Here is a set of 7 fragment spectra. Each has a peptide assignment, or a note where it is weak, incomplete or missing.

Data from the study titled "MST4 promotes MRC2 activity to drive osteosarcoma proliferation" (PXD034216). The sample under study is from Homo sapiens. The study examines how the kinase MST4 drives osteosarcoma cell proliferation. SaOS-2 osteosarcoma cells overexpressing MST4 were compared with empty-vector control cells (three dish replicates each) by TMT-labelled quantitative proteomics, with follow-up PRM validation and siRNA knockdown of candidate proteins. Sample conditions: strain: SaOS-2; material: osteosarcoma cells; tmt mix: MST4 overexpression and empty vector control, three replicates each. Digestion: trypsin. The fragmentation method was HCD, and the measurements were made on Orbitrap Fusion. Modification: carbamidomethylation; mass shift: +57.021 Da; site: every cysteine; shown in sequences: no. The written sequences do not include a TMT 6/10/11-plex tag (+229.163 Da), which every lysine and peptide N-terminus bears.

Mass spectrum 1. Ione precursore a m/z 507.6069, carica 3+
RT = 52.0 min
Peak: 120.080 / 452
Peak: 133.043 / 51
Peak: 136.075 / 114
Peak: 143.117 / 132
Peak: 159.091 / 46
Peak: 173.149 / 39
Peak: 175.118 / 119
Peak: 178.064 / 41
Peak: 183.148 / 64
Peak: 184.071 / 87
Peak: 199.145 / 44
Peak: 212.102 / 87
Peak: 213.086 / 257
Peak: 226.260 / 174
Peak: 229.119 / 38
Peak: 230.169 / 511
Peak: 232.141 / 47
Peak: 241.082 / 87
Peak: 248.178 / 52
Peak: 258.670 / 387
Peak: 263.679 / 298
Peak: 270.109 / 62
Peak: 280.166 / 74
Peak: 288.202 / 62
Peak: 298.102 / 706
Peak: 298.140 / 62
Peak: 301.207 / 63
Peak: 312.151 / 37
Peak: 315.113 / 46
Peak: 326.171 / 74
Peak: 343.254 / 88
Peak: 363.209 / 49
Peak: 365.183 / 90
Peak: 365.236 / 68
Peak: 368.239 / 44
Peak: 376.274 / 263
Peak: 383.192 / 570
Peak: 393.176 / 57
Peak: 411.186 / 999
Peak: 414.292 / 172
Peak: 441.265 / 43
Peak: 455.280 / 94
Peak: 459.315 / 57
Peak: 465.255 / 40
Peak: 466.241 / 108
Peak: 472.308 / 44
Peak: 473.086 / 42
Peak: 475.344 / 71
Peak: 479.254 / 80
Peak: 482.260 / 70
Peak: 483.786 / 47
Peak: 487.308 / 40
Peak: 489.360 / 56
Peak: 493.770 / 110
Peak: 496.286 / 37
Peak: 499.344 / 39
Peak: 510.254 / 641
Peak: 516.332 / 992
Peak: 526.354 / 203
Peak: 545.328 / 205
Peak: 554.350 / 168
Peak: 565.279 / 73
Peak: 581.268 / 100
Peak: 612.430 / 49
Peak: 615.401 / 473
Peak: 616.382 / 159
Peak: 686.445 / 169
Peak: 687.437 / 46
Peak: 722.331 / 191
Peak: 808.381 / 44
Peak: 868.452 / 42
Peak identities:
175.118  y1
232.141  y2
466.241  y4
581.268  y5
301.207  b1
414.292  b2
545.328  b3
120.080  imm F
230.169  tag ion
Sequences that fit:
#1 ALMAPNLDSFGR | 90%

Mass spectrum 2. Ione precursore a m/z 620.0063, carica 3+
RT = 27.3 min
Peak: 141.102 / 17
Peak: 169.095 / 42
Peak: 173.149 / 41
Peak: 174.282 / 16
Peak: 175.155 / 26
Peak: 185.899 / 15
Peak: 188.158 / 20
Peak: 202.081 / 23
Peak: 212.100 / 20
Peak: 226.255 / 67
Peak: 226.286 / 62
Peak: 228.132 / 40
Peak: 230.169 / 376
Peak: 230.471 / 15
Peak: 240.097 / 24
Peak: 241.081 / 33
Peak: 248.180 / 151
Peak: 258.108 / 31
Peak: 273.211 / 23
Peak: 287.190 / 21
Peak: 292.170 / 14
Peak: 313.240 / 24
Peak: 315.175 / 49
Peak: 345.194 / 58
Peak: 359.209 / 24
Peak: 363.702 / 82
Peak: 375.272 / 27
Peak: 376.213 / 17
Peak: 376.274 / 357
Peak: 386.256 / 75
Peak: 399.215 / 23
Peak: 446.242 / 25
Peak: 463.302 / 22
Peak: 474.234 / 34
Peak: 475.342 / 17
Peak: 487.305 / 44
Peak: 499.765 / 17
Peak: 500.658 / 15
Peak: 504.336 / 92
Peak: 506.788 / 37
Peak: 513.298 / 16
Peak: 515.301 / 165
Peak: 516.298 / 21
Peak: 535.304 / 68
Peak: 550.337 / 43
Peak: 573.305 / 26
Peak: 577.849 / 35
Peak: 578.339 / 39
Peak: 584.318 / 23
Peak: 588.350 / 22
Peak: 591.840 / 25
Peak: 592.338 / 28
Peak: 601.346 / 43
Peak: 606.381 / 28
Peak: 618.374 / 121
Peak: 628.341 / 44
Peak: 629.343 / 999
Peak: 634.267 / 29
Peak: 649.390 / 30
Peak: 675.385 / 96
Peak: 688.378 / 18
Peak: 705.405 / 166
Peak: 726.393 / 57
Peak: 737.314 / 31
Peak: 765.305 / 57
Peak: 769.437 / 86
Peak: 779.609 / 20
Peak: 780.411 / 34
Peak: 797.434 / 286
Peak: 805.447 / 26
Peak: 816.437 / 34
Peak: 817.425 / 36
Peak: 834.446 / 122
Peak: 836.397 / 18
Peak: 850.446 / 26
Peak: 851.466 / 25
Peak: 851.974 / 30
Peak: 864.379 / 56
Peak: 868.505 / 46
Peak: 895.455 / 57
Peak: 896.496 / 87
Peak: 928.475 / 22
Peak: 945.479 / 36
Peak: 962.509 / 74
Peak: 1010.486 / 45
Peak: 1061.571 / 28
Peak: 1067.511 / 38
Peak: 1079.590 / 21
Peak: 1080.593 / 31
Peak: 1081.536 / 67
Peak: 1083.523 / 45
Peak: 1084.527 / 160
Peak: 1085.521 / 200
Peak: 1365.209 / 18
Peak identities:
376.274  y1
504.336  y2
618.374  y3
705.405  y4
834.446  y5
962.509  y6
1061.571  y7
287.190  b1
386.256  b2
515.301  b3
629.343  b4
726.393  b5
797.434  b6
896.496  b7
601.346  y3-NH3
688.378  y4-NH3
816.437  y5-H2O
817.425  y5-NH3
945.479  y6-NH3
780.411  b6-NH3
487.305  a3
769.437  a6
868.505  a7
141.102  PA-CO internal
169.095  PA internal
202.081  SN internal
212.100  NP internal
228.132  VQ internal
240.097  QE-H2O internal
258.108  QE internal
230.169  tag ion
Sequences that fit:
#1 GVENPAVQESNQK | 99%

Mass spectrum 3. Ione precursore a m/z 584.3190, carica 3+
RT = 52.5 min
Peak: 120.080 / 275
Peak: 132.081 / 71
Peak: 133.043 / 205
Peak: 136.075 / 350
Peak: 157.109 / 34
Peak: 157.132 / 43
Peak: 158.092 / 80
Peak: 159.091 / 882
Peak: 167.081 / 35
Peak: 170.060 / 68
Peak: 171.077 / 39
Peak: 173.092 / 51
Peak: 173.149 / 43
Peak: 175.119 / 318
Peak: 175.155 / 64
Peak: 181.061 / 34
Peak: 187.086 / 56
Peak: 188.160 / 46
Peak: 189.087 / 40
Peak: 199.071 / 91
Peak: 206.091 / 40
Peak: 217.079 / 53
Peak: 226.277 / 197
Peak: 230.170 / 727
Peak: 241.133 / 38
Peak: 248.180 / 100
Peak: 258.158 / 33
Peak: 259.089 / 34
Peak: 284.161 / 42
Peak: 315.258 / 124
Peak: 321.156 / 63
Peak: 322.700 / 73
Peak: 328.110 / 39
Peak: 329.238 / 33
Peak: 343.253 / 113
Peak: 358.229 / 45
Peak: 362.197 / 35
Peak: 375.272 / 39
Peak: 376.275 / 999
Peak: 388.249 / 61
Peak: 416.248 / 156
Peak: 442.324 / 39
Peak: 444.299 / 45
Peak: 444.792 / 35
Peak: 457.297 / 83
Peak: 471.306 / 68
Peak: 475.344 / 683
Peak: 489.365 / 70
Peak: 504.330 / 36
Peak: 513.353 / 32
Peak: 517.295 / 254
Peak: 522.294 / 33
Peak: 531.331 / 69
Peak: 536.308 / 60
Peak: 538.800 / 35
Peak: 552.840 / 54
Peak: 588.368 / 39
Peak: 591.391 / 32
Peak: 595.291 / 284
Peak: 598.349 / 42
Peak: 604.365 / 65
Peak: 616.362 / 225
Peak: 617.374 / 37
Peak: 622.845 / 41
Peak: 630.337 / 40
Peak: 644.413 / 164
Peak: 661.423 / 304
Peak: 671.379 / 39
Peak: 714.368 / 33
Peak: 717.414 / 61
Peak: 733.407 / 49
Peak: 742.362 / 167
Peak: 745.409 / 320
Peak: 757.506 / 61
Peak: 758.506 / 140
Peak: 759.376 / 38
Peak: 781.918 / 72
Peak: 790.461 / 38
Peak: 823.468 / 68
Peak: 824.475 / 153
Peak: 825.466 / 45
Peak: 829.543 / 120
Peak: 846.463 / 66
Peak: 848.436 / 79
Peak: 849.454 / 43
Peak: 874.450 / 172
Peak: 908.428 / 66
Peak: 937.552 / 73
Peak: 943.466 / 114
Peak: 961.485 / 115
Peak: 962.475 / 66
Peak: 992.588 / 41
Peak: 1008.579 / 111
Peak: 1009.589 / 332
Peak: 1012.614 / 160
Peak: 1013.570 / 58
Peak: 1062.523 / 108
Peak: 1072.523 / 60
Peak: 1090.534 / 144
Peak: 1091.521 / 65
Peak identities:
376.275  y1
475.344  y2
661.423  y3
790.461  y4
416.248  b1
517.295  b2
616.362  b3
745.409  b4
874.450  b5
961.485  b6
1090.534  b7
322.700  y3-NH3++
598.349  b3-H2O
943.466  b6-H2O
1072.523  b7-H2O
388.249  a1
588.368  a3
717.414  a4
1062.523  a7
159.091  imm W
230.170  tag ion
Sequences that fit:
#1 WTVEESEWVK | 99%

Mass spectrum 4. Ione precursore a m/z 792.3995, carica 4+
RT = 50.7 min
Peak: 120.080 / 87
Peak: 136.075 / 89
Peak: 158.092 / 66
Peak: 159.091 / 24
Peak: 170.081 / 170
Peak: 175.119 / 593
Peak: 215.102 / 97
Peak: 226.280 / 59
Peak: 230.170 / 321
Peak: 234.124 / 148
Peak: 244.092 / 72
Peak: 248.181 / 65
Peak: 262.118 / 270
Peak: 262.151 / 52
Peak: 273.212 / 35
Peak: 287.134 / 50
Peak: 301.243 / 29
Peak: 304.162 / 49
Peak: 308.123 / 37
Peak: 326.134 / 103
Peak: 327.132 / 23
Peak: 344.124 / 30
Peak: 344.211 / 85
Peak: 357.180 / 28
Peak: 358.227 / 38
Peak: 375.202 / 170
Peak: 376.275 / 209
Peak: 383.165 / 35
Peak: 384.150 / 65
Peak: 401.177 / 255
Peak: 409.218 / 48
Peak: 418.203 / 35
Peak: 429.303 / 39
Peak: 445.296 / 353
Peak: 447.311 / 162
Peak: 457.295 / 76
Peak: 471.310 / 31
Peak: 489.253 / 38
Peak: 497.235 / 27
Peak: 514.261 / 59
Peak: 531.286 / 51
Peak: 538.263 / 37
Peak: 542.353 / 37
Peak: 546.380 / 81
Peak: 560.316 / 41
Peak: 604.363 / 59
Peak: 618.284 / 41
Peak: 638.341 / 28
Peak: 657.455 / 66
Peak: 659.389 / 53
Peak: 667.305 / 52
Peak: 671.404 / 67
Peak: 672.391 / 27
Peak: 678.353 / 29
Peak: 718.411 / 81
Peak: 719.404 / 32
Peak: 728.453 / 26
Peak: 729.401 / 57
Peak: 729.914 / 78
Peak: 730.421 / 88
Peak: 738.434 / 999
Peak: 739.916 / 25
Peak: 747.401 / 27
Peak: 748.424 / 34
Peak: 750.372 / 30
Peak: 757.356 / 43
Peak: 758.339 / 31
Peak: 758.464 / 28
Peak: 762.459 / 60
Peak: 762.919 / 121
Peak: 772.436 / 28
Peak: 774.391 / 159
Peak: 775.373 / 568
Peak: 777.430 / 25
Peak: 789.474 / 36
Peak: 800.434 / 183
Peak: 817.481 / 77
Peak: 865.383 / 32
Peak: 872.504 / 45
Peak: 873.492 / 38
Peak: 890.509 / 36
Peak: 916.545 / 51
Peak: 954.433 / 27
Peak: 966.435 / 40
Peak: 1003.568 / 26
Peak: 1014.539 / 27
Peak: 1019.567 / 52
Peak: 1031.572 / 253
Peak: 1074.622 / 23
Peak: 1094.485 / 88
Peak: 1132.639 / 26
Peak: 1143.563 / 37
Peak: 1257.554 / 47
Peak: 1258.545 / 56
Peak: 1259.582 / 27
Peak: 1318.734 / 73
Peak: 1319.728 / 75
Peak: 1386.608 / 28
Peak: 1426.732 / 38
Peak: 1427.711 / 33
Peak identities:
376.275  y1
447.311  y2
546.380  y3
762.459  y5
890.509  y6
1074.622  y8
358.227  b1
471.310  b2
542.353  b3
671.404  b4
800.434  b5
1143.563  b8
429.303  y2-H2O
872.504  y6-H2O
873.492  y6-NH3
772.436  a5
230.170  tag ion
Sequences that fit:
#1 QLAEEPMDTDQGNSM[+15.9949]LSAIQSEVAK | 65%
#2 QLAEEPM[+15.9949]DTDQGNSMLSAIQSEVAK | 25%

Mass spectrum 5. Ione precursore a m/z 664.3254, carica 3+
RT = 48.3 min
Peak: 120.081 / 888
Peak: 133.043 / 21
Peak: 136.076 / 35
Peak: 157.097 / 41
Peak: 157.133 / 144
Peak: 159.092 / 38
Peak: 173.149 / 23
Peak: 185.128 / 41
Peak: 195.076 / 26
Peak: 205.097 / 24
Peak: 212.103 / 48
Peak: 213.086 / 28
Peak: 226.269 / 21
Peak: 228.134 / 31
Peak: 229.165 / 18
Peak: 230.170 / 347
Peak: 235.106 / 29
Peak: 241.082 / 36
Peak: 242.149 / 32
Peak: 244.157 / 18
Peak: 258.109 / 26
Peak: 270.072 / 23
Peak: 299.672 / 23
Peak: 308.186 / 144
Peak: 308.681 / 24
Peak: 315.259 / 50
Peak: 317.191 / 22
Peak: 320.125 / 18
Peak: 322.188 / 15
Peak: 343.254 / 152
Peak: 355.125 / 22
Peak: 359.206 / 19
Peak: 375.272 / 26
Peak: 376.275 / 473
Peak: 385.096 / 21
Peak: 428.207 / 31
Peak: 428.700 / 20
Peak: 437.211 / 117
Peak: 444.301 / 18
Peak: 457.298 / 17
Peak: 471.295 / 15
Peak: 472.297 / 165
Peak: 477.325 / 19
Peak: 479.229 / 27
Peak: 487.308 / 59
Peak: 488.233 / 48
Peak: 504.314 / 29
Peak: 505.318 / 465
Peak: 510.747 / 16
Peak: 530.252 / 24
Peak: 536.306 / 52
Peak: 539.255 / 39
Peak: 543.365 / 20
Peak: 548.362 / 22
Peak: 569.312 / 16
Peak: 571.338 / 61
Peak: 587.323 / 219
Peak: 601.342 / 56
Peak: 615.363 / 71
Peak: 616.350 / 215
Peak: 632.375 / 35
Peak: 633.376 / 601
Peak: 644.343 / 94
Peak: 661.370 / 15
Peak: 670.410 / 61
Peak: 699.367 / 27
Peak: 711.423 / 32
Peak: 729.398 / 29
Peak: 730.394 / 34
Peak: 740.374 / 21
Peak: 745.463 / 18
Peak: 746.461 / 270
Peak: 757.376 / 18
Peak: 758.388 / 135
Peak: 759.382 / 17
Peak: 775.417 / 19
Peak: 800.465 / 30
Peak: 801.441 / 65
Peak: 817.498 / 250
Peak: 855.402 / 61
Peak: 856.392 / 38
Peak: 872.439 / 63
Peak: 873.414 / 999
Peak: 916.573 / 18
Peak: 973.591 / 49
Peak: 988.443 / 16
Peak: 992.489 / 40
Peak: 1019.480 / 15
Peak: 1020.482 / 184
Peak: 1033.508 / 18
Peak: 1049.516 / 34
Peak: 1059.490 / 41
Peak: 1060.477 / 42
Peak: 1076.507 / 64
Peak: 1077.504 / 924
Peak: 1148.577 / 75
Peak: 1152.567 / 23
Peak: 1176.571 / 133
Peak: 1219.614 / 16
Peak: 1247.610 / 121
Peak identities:
376.275  y1
536.306  y2
699.367  y3
988.443  y5
343.254  b1
457.298  b2
571.338  b3
670.410  b4
801.441  b5
315.259  a1
133.043  imm C(cam)
136.076  imm Y
230.170  tag ion
Sequences that fit:
#1 INNVMAMCEYCK | 90%

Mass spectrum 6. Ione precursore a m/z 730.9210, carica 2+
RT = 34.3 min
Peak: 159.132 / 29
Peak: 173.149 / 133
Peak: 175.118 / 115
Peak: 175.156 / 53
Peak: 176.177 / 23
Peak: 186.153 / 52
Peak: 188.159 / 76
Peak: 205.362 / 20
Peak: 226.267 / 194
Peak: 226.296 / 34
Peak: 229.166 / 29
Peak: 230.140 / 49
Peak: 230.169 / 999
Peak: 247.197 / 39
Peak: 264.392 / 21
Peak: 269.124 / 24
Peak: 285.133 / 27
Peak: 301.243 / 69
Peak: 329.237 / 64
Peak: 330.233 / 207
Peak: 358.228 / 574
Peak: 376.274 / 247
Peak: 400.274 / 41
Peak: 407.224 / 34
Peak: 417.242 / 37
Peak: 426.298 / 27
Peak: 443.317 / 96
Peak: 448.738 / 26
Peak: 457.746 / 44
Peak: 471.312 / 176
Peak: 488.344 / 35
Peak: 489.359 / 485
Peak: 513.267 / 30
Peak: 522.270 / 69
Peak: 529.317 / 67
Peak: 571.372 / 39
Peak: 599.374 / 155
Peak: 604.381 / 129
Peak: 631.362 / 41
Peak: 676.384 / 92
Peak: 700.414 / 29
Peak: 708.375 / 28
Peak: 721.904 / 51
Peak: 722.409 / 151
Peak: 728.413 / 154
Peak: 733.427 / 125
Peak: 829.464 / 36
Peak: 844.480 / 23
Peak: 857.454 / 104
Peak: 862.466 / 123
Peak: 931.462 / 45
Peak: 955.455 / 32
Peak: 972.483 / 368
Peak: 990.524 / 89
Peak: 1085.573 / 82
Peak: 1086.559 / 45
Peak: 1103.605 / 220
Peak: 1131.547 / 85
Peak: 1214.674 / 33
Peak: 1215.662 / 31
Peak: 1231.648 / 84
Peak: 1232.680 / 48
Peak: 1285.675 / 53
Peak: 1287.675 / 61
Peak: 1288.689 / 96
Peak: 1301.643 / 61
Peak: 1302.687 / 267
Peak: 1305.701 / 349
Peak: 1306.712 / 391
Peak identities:
376.274  y1
489.359  y2
604.381  y3
733.427  y4
862.466  y5
990.524  y6
1103.605  y7
358.228  b1
471.312  b2
599.374  b3
728.413  b4
857.454  b5
972.483  b6
1085.573  b7
955.455  b6-NH3
330.233  a1
443.317  a2
571.372  a3
700.414  a4
829.464  a5
721.904  precursor-H2O++
722.409  precursor-NH3++
230.169  tag ion
Sequences that fit:
#1 QLQEEDLK | 99%

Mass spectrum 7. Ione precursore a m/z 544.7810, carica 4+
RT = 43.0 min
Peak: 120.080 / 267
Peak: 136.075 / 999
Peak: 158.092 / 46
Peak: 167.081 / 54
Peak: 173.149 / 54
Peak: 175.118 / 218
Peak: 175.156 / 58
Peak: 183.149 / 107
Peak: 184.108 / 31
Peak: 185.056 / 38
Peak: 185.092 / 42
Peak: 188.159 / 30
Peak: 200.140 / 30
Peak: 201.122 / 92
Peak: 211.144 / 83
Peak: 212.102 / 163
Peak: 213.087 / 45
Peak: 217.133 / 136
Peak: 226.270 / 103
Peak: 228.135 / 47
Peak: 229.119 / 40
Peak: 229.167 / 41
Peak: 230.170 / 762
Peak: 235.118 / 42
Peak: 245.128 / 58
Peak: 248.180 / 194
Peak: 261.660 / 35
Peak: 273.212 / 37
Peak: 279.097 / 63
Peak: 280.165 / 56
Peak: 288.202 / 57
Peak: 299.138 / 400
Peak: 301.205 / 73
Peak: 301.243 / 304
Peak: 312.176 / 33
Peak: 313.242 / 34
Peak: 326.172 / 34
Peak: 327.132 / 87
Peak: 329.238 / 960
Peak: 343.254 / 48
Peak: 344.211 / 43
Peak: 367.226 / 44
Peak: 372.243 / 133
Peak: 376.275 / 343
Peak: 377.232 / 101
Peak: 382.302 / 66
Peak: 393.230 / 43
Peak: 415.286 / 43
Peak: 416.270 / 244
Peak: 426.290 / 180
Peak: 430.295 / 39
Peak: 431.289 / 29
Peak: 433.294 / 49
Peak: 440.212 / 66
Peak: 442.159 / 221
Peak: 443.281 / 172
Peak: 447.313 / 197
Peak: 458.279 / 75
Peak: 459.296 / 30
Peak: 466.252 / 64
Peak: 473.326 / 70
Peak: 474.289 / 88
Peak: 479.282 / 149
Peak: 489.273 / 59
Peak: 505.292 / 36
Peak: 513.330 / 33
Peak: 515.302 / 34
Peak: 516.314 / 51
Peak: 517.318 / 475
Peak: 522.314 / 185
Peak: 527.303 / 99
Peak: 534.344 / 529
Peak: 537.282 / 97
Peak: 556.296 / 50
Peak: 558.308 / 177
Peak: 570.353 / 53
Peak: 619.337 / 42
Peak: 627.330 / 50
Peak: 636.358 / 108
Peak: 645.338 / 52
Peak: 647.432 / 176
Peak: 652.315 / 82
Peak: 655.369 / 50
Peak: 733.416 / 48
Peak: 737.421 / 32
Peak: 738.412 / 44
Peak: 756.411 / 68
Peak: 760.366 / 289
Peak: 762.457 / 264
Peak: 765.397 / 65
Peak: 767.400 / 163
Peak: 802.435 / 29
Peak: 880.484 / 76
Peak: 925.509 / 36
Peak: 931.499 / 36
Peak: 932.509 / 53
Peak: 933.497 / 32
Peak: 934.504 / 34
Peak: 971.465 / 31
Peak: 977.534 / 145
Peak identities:
175.118  y1
288.202  y2
522.314  y4
261.660  y4++
636.358  y5
767.400  y6
880.484  y7
977.534  y8
489.273  y8++
301.205  b1
372.243  b2
443.281  b3
558.308  b4
645.338  b5
760.366  b6
971.465  b8
158.092  y1-NH3
505.292  y4-NH3
619.337  y5-NH3
627.330  b5-H2O
273.212  a1
415.286  a3
230.170  tag ion
Sequences that fit:
#1 AAADSDPNLDPLMNPHIR | 99%